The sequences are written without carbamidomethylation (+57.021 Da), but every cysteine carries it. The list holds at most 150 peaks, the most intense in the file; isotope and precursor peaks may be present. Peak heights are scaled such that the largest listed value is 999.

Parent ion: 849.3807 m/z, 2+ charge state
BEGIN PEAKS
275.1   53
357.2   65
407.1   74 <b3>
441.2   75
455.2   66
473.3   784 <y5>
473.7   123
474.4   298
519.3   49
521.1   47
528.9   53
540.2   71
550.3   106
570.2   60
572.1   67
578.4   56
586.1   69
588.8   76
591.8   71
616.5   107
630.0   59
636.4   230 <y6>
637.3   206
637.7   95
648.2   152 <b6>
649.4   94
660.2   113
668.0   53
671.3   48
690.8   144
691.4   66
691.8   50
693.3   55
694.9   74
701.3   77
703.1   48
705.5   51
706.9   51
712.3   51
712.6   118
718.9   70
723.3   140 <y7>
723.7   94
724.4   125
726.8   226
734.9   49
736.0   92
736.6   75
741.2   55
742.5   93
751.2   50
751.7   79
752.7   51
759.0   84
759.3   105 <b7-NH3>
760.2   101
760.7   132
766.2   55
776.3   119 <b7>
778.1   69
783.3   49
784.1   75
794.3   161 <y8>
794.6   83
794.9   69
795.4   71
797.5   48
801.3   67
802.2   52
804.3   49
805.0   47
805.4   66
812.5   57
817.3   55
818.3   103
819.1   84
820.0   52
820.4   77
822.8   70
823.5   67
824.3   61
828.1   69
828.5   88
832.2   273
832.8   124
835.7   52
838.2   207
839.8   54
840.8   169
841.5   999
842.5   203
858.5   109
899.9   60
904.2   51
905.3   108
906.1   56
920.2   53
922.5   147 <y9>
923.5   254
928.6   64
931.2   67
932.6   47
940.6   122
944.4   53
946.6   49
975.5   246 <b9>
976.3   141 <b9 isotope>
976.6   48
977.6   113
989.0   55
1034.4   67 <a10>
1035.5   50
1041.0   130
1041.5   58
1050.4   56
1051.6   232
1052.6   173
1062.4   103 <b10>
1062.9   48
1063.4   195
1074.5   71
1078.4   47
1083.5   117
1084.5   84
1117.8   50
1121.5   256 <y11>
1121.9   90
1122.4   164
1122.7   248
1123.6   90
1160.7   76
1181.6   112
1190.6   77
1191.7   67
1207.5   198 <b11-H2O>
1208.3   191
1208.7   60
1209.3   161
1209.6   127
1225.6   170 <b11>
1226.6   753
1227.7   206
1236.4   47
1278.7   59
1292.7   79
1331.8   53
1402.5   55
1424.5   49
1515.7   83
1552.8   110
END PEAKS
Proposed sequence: DMCGLAQQASYPTGAK
Certainty: confident, 99%
Molecular formula: C70H112N20O25S2 | Theoretical neutral mass: 1696.7549 Da | Error: -4.7 ppm | Bond coverage: 8 of 15 | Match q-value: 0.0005 | Observed mass: 1696.747 Da

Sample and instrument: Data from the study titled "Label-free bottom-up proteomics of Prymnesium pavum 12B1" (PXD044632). Species sampled: Prymnesium parvum. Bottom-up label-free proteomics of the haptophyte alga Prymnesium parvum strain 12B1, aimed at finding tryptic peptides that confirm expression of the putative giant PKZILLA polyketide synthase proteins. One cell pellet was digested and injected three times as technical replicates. Experimental condition: strain: 12B1; material: lyophilized cell pellet; extract: tryptic peptides (urea/SDS lysate). Proteins were cut into peptides with trypsin. Tandem mass spectra were obtained on Orbitrap Fusion by means of CID fragmentation. Low-resolution MS/MS; allow 0.5 m/z on fragment masses.